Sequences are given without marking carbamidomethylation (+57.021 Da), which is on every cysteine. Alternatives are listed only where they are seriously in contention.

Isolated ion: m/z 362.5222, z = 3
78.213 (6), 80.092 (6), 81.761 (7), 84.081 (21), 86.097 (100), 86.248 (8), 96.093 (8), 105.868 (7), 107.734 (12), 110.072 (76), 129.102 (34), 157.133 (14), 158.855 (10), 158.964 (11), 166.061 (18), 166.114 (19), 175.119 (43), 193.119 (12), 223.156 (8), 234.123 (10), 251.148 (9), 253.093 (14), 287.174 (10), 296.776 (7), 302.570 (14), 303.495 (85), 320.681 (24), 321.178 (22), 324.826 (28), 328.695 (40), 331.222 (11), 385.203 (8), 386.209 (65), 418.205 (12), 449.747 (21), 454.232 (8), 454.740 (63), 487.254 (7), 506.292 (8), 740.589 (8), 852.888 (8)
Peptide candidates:
1) IHDM[Oxidation]IERR, good, 95%
Modifications: oxidation on M4
Theoretical neutral mass: 1084.5448 Da
Mass error: +0.0 ppm
Bond coverage: 5 of 7
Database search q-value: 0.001
Protein: RNA helicase (ASPBRDRAFT_378472, A0A1L9UVV3)
Organism: Aspergillus brasiliensis
Precursor neutral mass: 1084.545 Da
Order not fixed by the main ion series: D3-M4, I5-E6
Assigned peaks: immonium L/I = 86.10, immonium H = 110.07, y2^2 = 166.11, y1 = 175.12, a2 = 223.16, b2 = 251.15, y4^2 = 287.17, y7^3 = 324.83, y2 = 331.22, y6-64^2 = 386.21, y6^2 = 418.21

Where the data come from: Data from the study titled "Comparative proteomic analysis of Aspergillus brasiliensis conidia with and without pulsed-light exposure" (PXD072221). Organism of origin: Aspergillus brasiliensis CBS 101740. Experimental condition: strain: CBS 101740; material: conidia; treatment: pulsed light; dose: 1.24 J/cm2. The digestion used trypsin. For these measurements the instrument was Q Exactive HF.